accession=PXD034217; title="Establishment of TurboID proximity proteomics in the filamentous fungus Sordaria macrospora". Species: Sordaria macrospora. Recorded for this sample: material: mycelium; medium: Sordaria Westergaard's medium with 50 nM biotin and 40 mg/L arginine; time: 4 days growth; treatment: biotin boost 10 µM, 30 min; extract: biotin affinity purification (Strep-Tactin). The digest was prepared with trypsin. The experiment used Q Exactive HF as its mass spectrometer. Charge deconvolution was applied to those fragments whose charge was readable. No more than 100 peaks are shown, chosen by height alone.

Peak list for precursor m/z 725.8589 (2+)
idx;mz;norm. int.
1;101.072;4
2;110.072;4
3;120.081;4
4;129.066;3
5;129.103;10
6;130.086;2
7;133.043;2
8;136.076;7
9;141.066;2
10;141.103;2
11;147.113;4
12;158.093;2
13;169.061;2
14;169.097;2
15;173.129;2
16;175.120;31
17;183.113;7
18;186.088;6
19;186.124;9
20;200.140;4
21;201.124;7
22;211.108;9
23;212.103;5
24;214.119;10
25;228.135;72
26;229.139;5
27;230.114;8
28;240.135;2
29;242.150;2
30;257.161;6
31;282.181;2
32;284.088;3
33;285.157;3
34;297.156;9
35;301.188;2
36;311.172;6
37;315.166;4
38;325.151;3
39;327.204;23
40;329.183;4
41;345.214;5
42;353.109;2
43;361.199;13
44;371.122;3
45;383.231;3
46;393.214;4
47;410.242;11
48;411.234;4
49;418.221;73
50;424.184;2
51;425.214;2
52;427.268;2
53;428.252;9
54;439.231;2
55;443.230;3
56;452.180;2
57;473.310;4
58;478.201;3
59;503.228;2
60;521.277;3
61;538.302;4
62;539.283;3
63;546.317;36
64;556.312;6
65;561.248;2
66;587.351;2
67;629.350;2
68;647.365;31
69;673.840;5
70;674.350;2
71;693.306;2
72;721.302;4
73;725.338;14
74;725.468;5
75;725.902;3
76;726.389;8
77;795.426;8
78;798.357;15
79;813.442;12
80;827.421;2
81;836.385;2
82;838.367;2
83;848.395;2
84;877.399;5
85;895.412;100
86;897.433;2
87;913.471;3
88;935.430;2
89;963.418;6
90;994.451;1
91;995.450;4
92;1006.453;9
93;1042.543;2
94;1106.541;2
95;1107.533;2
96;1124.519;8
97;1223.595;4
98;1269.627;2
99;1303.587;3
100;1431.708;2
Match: INVTQPC[Trioxidation]TKGWR [high, 90%]
Modifications: trioxidation on C7
Molecular formula: C61H99N19O20S
Monoisotopic mass: 1449.7034 Da
Error: -0.1 ppm
Cleavages seen: 10 of 11
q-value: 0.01
Observed mass: 1449.703 Da
Order not shown by the fragments: I1-N2
Assigned peaks:
- Imm-Q, 101.072
- y1-17, 158.093
- internal VT-28, 173.129
- y1, 175.120
- internal VT-18, 183.113
- internal KG, 186.124
- a2, 200.140
- internal VT, 201.124
- b2-17, 211.108
- internal TQ-18, 212.103
- internal NV, 214.119
- b2, 228.135
- b2 iso1, 229.139
- internal TQ, 230.114
- internal NVT-18, 297.156
- internal VTQ-18, 311.172
- internal NVT, 315.166
- b3, 327.204
- internal VTQ, 329.183
- y2, 361.199
- b4-18, 410.242
- y3, 418.221
- b4, 428.252
- internal NVTQ, 443.230
- internal PC[Trioxidation]TK, 478.201
- b5-18, 538.302
- b5-17, 539.283
- y4, 546.317
- b5, 556.312
- y5-18, 629.350
- y5, 647.365
- internal PC[Trioxidation]TKGW, 721.302
- y6, 798.357
- y7-18, 877.399
- y7, 895.412
- y8-17, 1006.453
- y9, 1124.519
- y10, 1223.595